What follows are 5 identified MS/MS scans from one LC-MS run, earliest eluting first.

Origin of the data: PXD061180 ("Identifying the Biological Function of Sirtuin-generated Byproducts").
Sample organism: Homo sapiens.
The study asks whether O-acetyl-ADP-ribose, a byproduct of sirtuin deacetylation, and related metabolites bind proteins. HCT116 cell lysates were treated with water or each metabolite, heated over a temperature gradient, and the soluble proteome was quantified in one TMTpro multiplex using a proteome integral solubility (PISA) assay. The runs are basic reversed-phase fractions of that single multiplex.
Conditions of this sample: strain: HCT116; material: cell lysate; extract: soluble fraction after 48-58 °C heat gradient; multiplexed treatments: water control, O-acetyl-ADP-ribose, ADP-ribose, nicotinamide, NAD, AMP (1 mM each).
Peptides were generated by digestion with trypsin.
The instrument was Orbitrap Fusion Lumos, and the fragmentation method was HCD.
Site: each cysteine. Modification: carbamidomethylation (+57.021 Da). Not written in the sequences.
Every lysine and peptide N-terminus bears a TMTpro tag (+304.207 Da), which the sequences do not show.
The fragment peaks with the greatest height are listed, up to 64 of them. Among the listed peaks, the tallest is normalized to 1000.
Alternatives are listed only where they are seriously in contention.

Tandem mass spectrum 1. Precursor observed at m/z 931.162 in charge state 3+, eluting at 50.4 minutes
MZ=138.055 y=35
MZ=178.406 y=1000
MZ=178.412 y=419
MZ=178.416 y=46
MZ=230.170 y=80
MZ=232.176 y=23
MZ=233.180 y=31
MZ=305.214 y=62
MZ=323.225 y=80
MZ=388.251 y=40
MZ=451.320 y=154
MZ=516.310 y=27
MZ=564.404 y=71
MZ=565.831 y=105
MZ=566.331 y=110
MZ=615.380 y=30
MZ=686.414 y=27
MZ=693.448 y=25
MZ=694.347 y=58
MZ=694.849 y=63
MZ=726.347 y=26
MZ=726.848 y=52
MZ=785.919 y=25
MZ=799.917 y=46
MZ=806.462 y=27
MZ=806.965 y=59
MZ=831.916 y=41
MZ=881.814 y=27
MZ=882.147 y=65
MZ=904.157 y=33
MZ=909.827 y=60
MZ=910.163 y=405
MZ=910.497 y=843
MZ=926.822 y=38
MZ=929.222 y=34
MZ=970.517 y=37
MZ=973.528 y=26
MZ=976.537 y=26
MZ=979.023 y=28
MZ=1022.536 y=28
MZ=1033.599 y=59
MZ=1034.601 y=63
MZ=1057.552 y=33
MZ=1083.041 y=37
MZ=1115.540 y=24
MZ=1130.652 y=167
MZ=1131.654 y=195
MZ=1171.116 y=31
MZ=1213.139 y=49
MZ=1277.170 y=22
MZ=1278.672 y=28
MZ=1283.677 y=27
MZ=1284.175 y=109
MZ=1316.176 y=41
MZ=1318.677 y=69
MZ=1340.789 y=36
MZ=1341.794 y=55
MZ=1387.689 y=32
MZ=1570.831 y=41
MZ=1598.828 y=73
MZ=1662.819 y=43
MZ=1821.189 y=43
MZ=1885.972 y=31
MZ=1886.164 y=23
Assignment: M[+15.9949]QVASGNGDRDPLPPGWEIK
How sure: 0.90
Theoretical neutral mass: 2790.4620 Da; Share of listed intensity explained: 23%; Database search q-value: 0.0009; Protein match: BAG family molecular chaperone regulator 3 (BAG3, O95817); Observed mass: 2790.464 Da; Residues whose order the peaks leave open: M1-D9, R10-D11, P12-L13, P15-W17
Peak annotations:
MZ=138.055 y=35 assignment=none
MZ=178.406 y=1000 assignment=none
MZ=178.412 y=419 assignment=none
MZ=178.416 y=46 assignment=none
MZ=230.170 y=80 assignment=none
MZ=232.176 y=23 assignment=none
MZ=233.180 y=31 assignment=none
MZ=305.214 y=62 assignment=cleaved tag
MZ=323.225 y=80 assignment=none
MZ=388.251 y=40 assignment=none
MZ=451.320 y=154 assignment=y1
MZ=516.310 y=27 assignment=b2-CH4SO
MZ=564.404 y=71 assignment=y2
MZ=565.831 y=105 assignment=y7 2+
MZ=566.331 y=110 assignment=y7 2+ isotope
MZ=615.380 y=30 assignment=b3-CH4SO
MZ=686.414 y=27 assignment=b4-CH4SO
MZ=693.448 y=25 assignment=y3
MZ=694.347 y=58 assignment=none
MZ=694.849 y=63 assignment=none
MZ=726.347 y=26 assignment=b11 2+
MZ=726.848 y=52 assignment=none
MZ=785.919 y=25 assignment=none
MZ=799.917 y=46 assignment=none
MZ=806.462 y=27 assignment=y11 2+
MZ=806.965 y=59 assignment=none
MZ=831.916 y=41 assignment=none
MZ=881.814 y=27 assignment=none
MZ=882.147 y=65 assignment=none
MZ=904.157 y=33 assignment=none
MZ=909.827 y=60 assignment=prec-CH4SO 3+
MZ=910.163 y=405 assignment=none
MZ=910.497 y=843 assignment=none
MZ=926.822 y=38 assignment=none
MZ=929.222 y=34 assignment=none
MZ=970.517 y=37 assignment=none
MZ=973.528 y=26 assignment=none
MZ=976.537 y=26 assignment=none
MZ=979.023 y=28 assignment=none
MZ=1022.536 y=28 assignment=none
MZ=1033.599 y=59 assignment=y6
MZ=1034.601 y=63 assignment=y6 isotope
MZ=1057.552 y=33 assignment=none
MZ=1083.041 y=37 assignment=none
MZ=1115.540 y=24 assignment=none
MZ=1130.652 y=167 assignment=y7
MZ=1131.654 y=195 assignment=y7 isotope
MZ=1171.116 y=31 assignment=none
MZ=1213.139 y=49 assignment=none
MZ=1277.170 y=22 assignment=none
MZ=1278.672 y=28 assignment=none
MZ=1283.677 y=27 assignment=none
MZ=1284.175 y=109 assignment=none
MZ=1316.176 y=41 assignment=none
MZ=1318.677 y=69 assignment=none
MZ=1340.789 y=36 assignment=y9
MZ=1341.794 y=55 assignment=y9 isotope
MZ=1387.689 y=32 assignment=b11-CH4SO
MZ=1570.831 y=41 assignment=none
MZ=1598.828 y=73 assignment=none
MZ=1662.819 y=43 assignment=none
MZ=1821.189 y=43 assignment=none
MZ=1885.972 y=31 assignment=none
MZ=1886.164 y=23 assignment=none

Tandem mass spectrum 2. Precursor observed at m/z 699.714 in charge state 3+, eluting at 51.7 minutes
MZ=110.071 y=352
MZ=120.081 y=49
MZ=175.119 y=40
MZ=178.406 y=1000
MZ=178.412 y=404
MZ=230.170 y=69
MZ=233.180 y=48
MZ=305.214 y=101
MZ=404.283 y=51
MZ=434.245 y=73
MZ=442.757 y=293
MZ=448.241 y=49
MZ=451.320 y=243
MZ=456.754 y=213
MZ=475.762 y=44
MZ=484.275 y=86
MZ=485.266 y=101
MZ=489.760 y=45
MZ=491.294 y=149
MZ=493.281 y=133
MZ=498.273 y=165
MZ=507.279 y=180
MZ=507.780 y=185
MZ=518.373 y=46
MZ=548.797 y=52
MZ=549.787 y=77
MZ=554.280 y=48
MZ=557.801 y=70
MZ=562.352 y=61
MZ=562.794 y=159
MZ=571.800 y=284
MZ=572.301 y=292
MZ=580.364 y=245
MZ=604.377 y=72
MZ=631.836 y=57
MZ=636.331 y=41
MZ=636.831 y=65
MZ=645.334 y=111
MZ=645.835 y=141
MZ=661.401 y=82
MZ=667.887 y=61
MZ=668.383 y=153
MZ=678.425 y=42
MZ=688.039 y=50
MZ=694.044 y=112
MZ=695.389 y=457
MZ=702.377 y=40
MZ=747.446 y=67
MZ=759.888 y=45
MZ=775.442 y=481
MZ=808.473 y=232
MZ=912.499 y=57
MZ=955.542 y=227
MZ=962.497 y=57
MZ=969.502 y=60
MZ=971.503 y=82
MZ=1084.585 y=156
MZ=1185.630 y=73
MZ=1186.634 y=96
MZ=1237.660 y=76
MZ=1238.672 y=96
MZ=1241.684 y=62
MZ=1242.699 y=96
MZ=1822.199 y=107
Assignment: WIGNHTEFLDEK
How sure: 0.99
Theoretical neutral mass: 2096.1188 Da; Share of listed intensity explained: 57%; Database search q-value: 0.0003; Protein match: RAD50-interacting protein 1 (RINT1, Q6NUQ1); Observed mass: 2096.120 Da; Residues whose order the peaks leave open: none
Peak annotations:
MZ=110.071 y=352 assignment=Imm-H
MZ=120.081 y=49 assignment=Imm-F
MZ=175.119 y=40 assignment=none
MZ=178.406 y=1000 assignment=none
MZ=178.412 y=404 assignment=none
MZ=230.170 y=69 assignment=none
MZ=233.180 y=48 assignment=none
MZ=305.214 y=101 assignment=cleaved tag
MZ=404.283 y=51 assignment=none
MZ=434.245 y=73 assignment=none
MZ=442.757 y=293 assignment=none
MZ=448.241 y=49 assignment=b5-NH3 2+
MZ=451.320 y=243 assignment=y1
MZ=456.754 y=213 assignment=b5 2+
MZ=475.762 y=44 assignment=none
MZ=484.275 y=86 assignment=none
MZ=485.266 y=101 assignment=none
MZ=489.760 y=45 assignment=none
MZ=491.294 y=149 assignment=b1
MZ=493.281 y=133 assignment=none
MZ=498.273 y=165 assignment=b6-H2O 2+
MZ=507.279 y=180 assignment=b6 2+
MZ=507.780 y=185 assignment=b6 2+ isotope
MZ=518.373 y=46 assignment=none
MZ=548.797 y=52 assignment=none
MZ=549.787 y=77 assignment=none
MZ=554.280 y=48 assignment=none
MZ=557.801 y=70 assignment=none
MZ=562.352 y=61 assignment=y2-H2O
MZ=562.794 y=159 assignment=b7-H2O 2+
MZ=571.800 y=284 assignment=b7 2+
MZ=572.301 y=292 assignment=b7 2+ isotope
MZ=580.364 y=245 assignment=y2
MZ=604.377 y=72 assignment=b2
MZ=631.836 y=57 assignment=none
MZ=636.331 y=41 assignment=b8-H2O 2+
MZ=636.831 y=65 assignment=none
MZ=645.334 y=111 assignment=b8 2+
MZ=645.835 y=141 assignment=b8 2+ isotope
MZ=661.401 y=82 assignment=b3
MZ=667.887 y=61 assignment=none
MZ=668.383 y=153 assignment=none
MZ=678.425 y=42 assignment=none
MZ=688.039 y=50 assignment=none
MZ=694.044 y=112 assignment=prec-NH3 3+
MZ=695.389 y=457 assignment=y3
MZ=702.377 y=40 assignment=none
MZ=747.446 y=67 assignment=a4
MZ=759.888 y=45 assignment=none
MZ=775.442 y=481 assignment=b4
MZ=808.473 y=232 assignment=y4
MZ=912.499 y=57 assignment=b5
MZ=955.542 y=227 assignment=y5
MZ=962.497 y=57 assignment=none
MZ=969.502 y=60 assignment=none
MZ=971.503 y=82 assignment=none
MZ=1084.585 y=156 assignment=y6
MZ=1185.630 y=73 assignment=y7
MZ=1186.634 y=96 assignment=y7 isotope
MZ=1237.660 y=76 assignment=none
MZ=1238.672 y=96 assignment=none
MZ=1241.684 y=62 assignment=none
MZ=1242.699 y=96 assignment=none
MZ=1822.199 y=107 assignment=none

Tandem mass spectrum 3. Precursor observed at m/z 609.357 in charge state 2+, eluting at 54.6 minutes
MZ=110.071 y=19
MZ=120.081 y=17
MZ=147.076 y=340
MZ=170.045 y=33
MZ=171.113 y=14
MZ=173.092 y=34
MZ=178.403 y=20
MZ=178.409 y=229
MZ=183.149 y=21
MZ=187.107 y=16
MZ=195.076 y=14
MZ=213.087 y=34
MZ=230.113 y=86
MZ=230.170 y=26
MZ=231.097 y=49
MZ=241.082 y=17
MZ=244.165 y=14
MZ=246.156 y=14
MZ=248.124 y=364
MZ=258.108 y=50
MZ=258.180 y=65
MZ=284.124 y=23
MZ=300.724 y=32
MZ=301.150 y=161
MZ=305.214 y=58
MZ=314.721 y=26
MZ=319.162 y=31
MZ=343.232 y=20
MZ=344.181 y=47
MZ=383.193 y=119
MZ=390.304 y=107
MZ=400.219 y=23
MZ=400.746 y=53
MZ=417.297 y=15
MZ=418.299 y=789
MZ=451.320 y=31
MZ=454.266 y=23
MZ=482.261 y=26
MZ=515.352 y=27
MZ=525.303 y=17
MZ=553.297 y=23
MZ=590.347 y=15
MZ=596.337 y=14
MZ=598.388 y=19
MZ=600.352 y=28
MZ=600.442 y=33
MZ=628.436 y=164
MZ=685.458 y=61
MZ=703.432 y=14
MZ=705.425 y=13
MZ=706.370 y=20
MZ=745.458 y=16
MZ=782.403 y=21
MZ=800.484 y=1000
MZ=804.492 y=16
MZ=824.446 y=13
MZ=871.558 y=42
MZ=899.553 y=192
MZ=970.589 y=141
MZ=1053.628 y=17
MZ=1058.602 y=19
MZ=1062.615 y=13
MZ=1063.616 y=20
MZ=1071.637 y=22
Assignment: LPIGDVATQ
How sure: 0.99
Theoretical neutral mass: 1216.6988 Da; Share of listed intensity explained: 79%; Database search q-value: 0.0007; Protein match: T-complex protein 1 subunit eta (CCT7, Q99832); Observed mass: 1216.699 Da; Residues whose order the peaks leave open: none
Peak annotations:
MZ=110.071 y=19 assignment=none
MZ=120.081 y=17 assignment=none
MZ=147.076 y=340 assignment=y1
MZ=170.045 y=33 assignment=none
MZ=171.113 y=14 assignment=int IG
MZ=173.092 y=34 assignment=int AT
MZ=178.403 y=20 assignment=none
MZ=178.409 y=229 assignment=none
MZ=183.149 y=21 assignment=none
MZ=187.107 y=16 assignment=none
MZ=195.076 y=14 assignment=none
MZ=213.087 y=34 assignment=none
MZ=230.113 y=86 assignment=y2-H2O
MZ=230.170 y=26 assignment=none
MZ=231.097 y=49 assignment=y2-NH3
MZ=241.082 y=17 assignment=none
MZ=244.165 y=14 assignment=none
MZ=246.156 y=14 assignment=none
MZ=248.124 y=364 assignment=y2
MZ=258.108 y=50 assignment=none
MZ=258.180 y=65 assignment=none
MZ=284.124 y=23 assignment=none
MZ=300.724 y=32 assignment=none
MZ=301.150 y=161 assignment=y3-H2O
MZ=305.214 y=58 assignment=cleaved tag
MZ=314.721 y=26 assignment=none
MZ=319.162 y=31 assignment=y3
MZ=343.232 y=20 assignment=none
MZ=344.181 y=47 assignment=none
MZ=383.193 y=119 assignment=int PIGD
MZ=390.304 y=107 assignment=a1
MZ=400.219 y=23 assignment=y4-H2O
MZ=400.746 y=53 assignment=none
MZ=417.297 y=15 assignment=none
MZ=418.299 y=789 assignment=b1
MZ=451.320 y=31 assignment=none
MZ=454.266 y=23 assignment=none
MZ=482.261 y=26 assignment=int PIGDV
MZ=515.352 y=27 assignment=b2
MZ=525.303 y=17 assignment=none
MZ=553.297 y=23 assignment=int PIGDVA
MZ=590.347 y=15 assignment=none
MZ=596.337 y=14 assignment=none
MZ=598.388 y=19 assignment=none
MZ=600.352 y=28 assignment=prec-H2O 2+
MZ=600.442 y=33 assignment=a3
MZ=628.436 y=164 assignment=b3
MZ=685.458 y=61 assignment=b4
MZ=703.432 y=14 assignment=none
MZ=705.425 y=13 assignment=none
MZ=706.370 y=20 assignment=none
MZ=745.458 y=16 assignment=none
MZ=782.403 y=21 assignment=y8-H2O
MZ=800.484 y=1000 assignment=b5
MZ=804.492 y=16 assignment=none
MZ=824.446 y=13 assignment=none
MZ=871.558 y=42 assignment=a6
MZ=899.553 y=192 assignment=b6
MZ=970.589 y=141 assignment=b7
MZ=1053.628 y=17 assignment=b8-H2O
MZ=1058.602 y=19 assignment=none
MZ=1062.615 y=13 assignment=none
MZ=1063.616 y=20 assignment=none
MZ=1071.637 y=22 assignment=b8

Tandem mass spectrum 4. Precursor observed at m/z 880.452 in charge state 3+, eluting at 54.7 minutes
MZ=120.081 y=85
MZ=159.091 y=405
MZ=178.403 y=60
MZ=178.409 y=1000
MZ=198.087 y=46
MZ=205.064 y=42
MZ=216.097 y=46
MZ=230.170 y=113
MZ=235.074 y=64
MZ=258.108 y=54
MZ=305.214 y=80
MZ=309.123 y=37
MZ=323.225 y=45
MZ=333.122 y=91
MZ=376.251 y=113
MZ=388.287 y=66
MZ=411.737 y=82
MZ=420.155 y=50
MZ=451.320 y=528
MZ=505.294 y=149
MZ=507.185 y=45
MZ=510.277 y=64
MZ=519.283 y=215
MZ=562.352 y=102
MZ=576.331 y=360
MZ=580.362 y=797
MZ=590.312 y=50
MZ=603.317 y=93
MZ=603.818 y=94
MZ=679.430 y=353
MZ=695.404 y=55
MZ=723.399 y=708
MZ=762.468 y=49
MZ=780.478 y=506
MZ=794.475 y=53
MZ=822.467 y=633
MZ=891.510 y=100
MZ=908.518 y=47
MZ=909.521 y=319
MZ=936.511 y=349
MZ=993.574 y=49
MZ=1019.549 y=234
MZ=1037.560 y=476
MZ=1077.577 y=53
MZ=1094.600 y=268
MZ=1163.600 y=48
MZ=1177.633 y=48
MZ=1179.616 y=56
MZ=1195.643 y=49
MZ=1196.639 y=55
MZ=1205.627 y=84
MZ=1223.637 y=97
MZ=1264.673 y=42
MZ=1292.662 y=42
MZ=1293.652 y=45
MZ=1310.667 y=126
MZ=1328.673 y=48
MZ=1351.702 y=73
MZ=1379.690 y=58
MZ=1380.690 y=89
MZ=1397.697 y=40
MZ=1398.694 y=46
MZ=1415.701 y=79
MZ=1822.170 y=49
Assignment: AEAFVNTWSSM[+15.9949]GQETVEK isolated at M+1
How sure: 0.99
Theoretical neutral mass: 2637.3242 Da; Share of listed intensity explained: 79%; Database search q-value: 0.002; Protein match: COMM domain-containing protein 10 (COMMD10, Q9Y6G5); Observed mass: 2638.334 Da (M+1 peak); Residues whose order the peaks leave open: G12-Q13
Peak annotations:
MZ=120.081 y=85 assignment=Imm-F
MZ=159.091 y=405 assignment=Imm-W
MZ=178.403 y=60 assignment=none
MZ=178.409 y=1000 assignment=none
MZ=198.087 y=46 assignment=int NT-H2O
MZ=205.064 y=42 assignment=int M[+15.9949]G
MZ=216.097 y=46 assignment=int NT
MZ=230.170 y=113 assignment=none
MZ=235.074 y=64 assignment=int SM[+15.9949]
MZ=258.108 y=54 assignment=int QE
MZ=305.214 y=80 assignment=cleaved tag
MZ=309.123 y=37 assignment=none
MZ=323.225 y=45 assignment=none
MZ=333.122 y=91 assignment=int M[+15.9949]GQ
MZ=376.251 y=113 assignment=b1
MZ=388.287 y=66 assignment=none
MZ=411.737 y=82 assignment=none
MZ=420.155 y=50 assignment=int SM[+15.9949]GQ
MZ=451.320 y=528 assignment=y1
MZ=505.294 y=149 assignment=b2
MZ=507.185 y=45 assignment=none
MZ=510.277 y=64 assignment=none
MZ=519.283 y=215 assignment=none
MZ=562.352 y=102 assignment=y2-H2O
MZ=576.331 y=360 assignment=b3
MZ=580.362 y=797 assignment=y2
MZ=590.312 y=50 assignment=none
MZ=603.317 y=93 assignment=none
MZ=603.818 y=94 assignment=none
MZ=679.430 y=353 assignment=y3
MZ=695.404 y=55 assignment=a4
MZ=723.399 y=708 assignment=b4
MZ=762.468 y=49 assignment=y4-H2O
MZ=780.478 y=506 assignment=y4
MZ=794.475 y=53 assignment=a5
MZ=822.467 y=633 assignment=b5
MZ=891.510 y=100 assignment=y5-H2O
MZ=908.518 y=47 assignment=a6
MZ=909.521 y=319 assignment=y5
MZ=936.511 y=349 assignment=b6
MZ=993.574 y=49 assignment=none
MZ=1019.549 y=234 assignment=b7-H2O
MZ=1037.560 y=476 assignment=b7
MZ=1077.577 y=53 assignment=y7-NH3
MZ=1094.600 y=268 assignment=y7
MZ=1163.600 y=48 assignment=none
MZ=1177.633 y=48 assignment=y8-CH4SO
MZ=1179.616 y=56 assignment=none
MZ=1195.643 y=49 assignment=a8
MZ=1196.639 y=55 assignment=a8 isotope
MZ=1205.627 y=84 assignment=b8-H2O
MZ=1223.637 y=97 assignment=b8
MZ=1264.673 y=42 assignment=y9-CH4SO
MZ=1292.662 y=42 assignment=b9-H2O
MZ=1293.652 y=45 assignment=b9-NH3
MZ=1310.667 y=126 assignment=b9
MZ=1328.673 y=48 assignment=y9
MZ=1351.702 y=73 assignment=y10-CH4SO
MZ=1379.690 y=58 assignment=b10-H2O
MZ=1380.690 y=89 assignment=b10-H2O isotope
MZ=1397.697 y=40 assignment=b10
MZ=1398.694 y=46 assignment=b10 isotope
MZ=1415.701 y=79 assignment=y10
MZ=1822.170 y=49 assignment=none

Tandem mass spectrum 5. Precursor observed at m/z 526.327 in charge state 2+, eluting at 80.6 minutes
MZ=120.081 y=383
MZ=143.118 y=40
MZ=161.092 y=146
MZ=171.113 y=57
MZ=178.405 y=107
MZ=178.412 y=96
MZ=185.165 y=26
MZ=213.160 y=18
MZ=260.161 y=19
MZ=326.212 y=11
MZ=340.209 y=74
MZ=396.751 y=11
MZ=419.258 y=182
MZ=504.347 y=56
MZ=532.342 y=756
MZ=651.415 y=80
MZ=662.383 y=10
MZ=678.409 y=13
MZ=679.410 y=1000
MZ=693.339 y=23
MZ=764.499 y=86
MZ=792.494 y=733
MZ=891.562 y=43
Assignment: NIFLVAA
How sure: 0.90
Not ruled out: NLFLVAA 0.05
Mass alone cannot separate the I and L versions.
Theoretical neutral mass: 1050.6398 Da; Share of listed intensity explained: 92%; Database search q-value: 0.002; Observed mass: 1050.639 Da; Residues whose order the peaks leave open: none
Peak annotations for the first candidate:
MZ=120.081 y=383 assignment=Imm-F
MZ=143.118 y=40 assignment=int VA-CO
MZ=161.092 y=146 assignment=y2
MZ=171.113 y=57 assignment=int VA
MZ=178.405 y=107 assignment=none
MZ=178.412 y=96 assignment=none
MZ=185.165 y=26 assignment=int LV-CO
MZ=213.160 y=18 assignment=int LV
MZ=260.161 y=19 assignment=y3
MZ=326.212 y=11 assignment=none
MZ=340.209 y=74 assignment=none
MZ=396.751 y=11 assignment=none
MZ=419.258 y=182 assignment=b1
MZ=504.347 y=56 assignment=a2
MZ=532.342 y=756 assignment=b2
MZ=651.415 y=80 assignment=a3
MZ=662.383 y=10 assignment=b3-NH3
MZ=678.409 y=13 assignment=none
MZ=679.410 y=1000 assignment=b3
MZ=693.339 y=23 assignment=none
MZ=764.499 y=86 assignment=a4
MZ=792.494 y=733 assignment=b4
MZ=891.562 y=43 assignment=b5